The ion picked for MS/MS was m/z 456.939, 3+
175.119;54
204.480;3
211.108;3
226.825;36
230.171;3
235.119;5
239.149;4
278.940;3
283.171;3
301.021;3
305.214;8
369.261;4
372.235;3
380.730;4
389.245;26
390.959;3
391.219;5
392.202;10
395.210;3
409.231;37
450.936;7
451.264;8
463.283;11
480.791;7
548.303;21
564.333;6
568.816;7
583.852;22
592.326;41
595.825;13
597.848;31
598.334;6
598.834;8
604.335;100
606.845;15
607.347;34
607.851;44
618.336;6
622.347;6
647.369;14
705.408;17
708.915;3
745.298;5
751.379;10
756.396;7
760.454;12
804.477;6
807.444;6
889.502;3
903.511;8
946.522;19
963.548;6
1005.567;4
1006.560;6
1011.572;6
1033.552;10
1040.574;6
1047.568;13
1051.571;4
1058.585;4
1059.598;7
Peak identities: 175.119 = y_1, 235.119 = int PH, 283.171 = y_4^2, 305.214 = intact tag, 369.261 = int LVR, 380.730 = y_6-NH3^2, 389.245 = y_6^2, 391.219 = y_3-H2O, 392.202 = y_3-NH3, 409.231 = y_3, 450.936 = precursor-H2O^3, 451.264 = precursor-NH3^3, 463.283 = b_2, 480.791 = b_6^2, 548.303 = y_4-NH3, 564.333 = a_3, 592.326 = b_3, 597.848 = b_8^2, 647.369 = y_5-NH3, 705.408 = b_4, 760.454 = y_6-NH3, 804.477 = b_5, 889.502 = y_7-NH3, 946.522 = y_8-NH3, 963.548 = y_8
Peptide: (tmtpro)-TGELVRPHR 99%
Formula: C53[13C]7H102N18[15N]2O16
Theoretical neutral mass: 1367.7958 Da
Bonds covered: 7 of 8
Order not fixed by the main ion series: P7-H8

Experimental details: Species: Bdellovibrio bacteriovorus HD100. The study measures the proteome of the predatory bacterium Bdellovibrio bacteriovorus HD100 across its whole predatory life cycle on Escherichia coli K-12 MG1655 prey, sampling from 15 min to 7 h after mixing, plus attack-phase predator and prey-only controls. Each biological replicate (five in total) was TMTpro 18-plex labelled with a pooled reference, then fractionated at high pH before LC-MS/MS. Sample conditions: strain: HD100 and K-12 MG1655; material: cell pellet; genotype: wild type; medium: Ca/HEPES buffer. Protease for the digest: trypsin. Which instrument? Orbitrap Fusion Lumos.